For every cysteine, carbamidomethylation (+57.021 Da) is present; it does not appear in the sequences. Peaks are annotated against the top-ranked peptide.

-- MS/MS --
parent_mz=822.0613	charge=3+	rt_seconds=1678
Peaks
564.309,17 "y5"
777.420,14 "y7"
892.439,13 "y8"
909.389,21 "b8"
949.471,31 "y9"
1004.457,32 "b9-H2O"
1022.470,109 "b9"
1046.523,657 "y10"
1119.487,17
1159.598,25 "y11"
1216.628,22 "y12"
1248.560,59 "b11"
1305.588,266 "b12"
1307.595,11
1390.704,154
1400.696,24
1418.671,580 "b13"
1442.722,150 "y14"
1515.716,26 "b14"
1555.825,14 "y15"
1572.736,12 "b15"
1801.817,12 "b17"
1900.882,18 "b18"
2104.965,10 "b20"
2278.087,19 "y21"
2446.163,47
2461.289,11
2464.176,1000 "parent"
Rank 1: SVEMHHTSLPEGLPGDNVGFNVK
Probability correct: 0.99
Mods: none
Formula: C107H166N30O35S
Monoisotopic mass: 2463.1853 Da
Mass error: -9.4 ppm
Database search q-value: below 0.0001

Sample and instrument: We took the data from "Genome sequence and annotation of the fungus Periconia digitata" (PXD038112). The biological source of the sample is Periconia digitata. The sample: strain: Y3 (CNCM I-4278); material: mycelium. Digest: trypsin. MS used: timsTOF Pro.